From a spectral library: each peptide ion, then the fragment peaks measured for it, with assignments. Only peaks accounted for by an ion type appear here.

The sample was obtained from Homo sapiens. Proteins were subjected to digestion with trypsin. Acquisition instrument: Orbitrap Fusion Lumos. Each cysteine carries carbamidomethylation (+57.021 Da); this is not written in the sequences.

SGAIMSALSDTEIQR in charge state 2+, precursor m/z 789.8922
145.06:12[b2]  175.12:38[y1]  216.10:47[b3]  301.19:19[a4]  329.18:21[b4]  646.35:38[y5]
761.38:21[y6]  848.41:61[y7]  961.49:53[y8]  1032.53:37[y9]  1119.56:100[y10]  1232.60:9[y11-H2O]
1250.61:75[y11]
Assignment confidence: 0.99

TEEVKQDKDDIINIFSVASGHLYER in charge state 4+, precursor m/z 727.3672
175.12:19[y1]  200.14:31[int. IN-CO]  201.12:12[int. EV-CO]  203.10:46[a2]  228.13:40[int. IN]  229.12:8[int. EV]
231.10:53[b2]  359.19:11[y5²⁺]  360.14:42[b3]  431.21:21[y7²⁺]  459.21:9[b4]  466.73:14[y8²⁺]
467.23:26[y3]  537.26:9[b9²⁺]  559.78:24[y10²⁺]  580.31:30[y4]  594.77:28[b10²⁺]  633.32:31[y11²⁺]
651.31:13[b11²⁺]  689.86:10[y12²⁺]  717.36:12[y5]  746.88:18[y13²⁺]  764.88:14[b13²⁺]  774.39:30[y6]
803.43:14[y14²⁺]  821.42:9[b14²⁺]  830.38:10[b7]  843.41:14[y7-H2O]  861.42:65[y7]  932.46:100[y8]
1031.53:27[y9]  1118.56:58[y10]  1188.56:9[b10]  1265.62:49[y11]  1301.64:8[b11]
Assignment confidence: 0.99